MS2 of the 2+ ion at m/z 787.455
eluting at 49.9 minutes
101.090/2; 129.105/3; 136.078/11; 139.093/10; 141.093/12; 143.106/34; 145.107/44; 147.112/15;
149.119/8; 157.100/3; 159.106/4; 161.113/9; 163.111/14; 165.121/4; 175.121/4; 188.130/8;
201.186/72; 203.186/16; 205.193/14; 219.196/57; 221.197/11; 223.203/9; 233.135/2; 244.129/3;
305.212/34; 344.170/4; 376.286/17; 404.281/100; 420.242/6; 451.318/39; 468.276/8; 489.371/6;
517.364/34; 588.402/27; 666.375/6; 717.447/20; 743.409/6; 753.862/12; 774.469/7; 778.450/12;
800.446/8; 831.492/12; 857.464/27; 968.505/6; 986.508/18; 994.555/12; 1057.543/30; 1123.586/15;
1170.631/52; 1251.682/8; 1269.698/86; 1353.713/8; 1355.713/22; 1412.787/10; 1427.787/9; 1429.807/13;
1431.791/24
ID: (+304.21)-VLAEGGYEK(+304.21)
How sure: confident
Molecular formula: C57[13C]14H116N16[15N]2O21
Theoretical neutral mass: 1572.8973 Da
Backbone bonds with an ion: 8 of 8
Marked peaks:
imm Y	136.08
whole tag	305.21
a1	376.29
b1	404.28
y1	451.32
a2	489.37
b2	517.36
b3	588.40
b4	717.45
b5	774.47
precursor-H2O++	778.45
y4	800.45
b6	831.49
y5	857.46
y6-H2O	968.51
y6	986.51
b7	994.56
y7	1057.54
b8	1123.59
y8	1170.63

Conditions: Species listed for the study: Lupinus albus and Lupinus mutabilis. Recorded for this sample: material: embryonic axes; time: 96 h in vitro culture; medium: Heller medium. Protein cleavage by trypsin. Note that the instrument was Q Exactive.